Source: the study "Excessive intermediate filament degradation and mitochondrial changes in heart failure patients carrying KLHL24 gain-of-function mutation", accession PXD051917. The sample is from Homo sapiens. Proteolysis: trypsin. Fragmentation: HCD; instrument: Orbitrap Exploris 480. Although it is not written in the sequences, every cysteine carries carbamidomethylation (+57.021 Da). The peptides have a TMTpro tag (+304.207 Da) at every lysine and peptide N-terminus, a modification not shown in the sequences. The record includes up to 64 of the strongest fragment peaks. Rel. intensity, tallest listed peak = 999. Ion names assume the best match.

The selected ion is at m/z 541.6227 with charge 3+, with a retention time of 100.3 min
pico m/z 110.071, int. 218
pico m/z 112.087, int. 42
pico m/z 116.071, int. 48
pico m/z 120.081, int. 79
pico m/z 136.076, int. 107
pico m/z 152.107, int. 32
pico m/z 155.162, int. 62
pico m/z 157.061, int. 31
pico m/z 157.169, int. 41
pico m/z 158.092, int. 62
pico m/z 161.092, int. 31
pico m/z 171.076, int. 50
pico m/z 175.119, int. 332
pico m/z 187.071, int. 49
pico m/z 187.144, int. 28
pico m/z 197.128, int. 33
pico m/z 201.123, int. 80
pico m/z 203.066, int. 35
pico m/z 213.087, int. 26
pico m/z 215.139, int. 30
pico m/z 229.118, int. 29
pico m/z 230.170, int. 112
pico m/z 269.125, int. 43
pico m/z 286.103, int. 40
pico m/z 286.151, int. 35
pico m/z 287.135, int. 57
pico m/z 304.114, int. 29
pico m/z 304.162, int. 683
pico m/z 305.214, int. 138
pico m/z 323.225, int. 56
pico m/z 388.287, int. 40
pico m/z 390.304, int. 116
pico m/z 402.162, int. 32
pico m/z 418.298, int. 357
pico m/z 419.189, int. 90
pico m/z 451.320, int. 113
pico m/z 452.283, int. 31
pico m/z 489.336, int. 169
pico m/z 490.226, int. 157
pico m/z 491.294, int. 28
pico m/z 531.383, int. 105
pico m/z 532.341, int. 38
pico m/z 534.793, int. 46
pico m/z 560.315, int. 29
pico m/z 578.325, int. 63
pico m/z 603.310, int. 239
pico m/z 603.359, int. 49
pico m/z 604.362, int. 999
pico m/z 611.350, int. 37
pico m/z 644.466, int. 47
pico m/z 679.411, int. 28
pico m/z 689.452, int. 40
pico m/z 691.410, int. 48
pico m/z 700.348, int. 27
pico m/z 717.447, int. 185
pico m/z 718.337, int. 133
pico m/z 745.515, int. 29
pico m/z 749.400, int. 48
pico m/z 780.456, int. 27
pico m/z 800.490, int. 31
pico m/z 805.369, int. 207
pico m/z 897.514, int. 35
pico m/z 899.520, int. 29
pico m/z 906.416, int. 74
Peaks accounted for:
175.119,y1
304.162,y2
419.189,y3
490.226,y4
603.310,y5
718.337,y6
805.369,y7
906.416,y8
418.298,b1
489.336,b2
604.362,b3
717.447,b4
158.092,y1-17
286.151,y2-18
287.135,y2-17
402.162,y3-17
800.490,b5-18
390.304,a1
689.452,a4
187.071,int(AD)
187.144,int(LT-28)
197.128,int(LT-18)
201.123,int(DL-28)
203.066,int(SD)
215.139,int(LT)
229.118,int(DL)
286.103,int(TSD-18)
304.114,int(TSD)
112.087,imm(R-17)
305.214,cleaved tag
Interpretation: IADLTSDLADER (99%)
Precursor mass error: -1.3 ppm
Matched intensity: 71%
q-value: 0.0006
Organism: Homo sapiens
Stretches of unproven order: none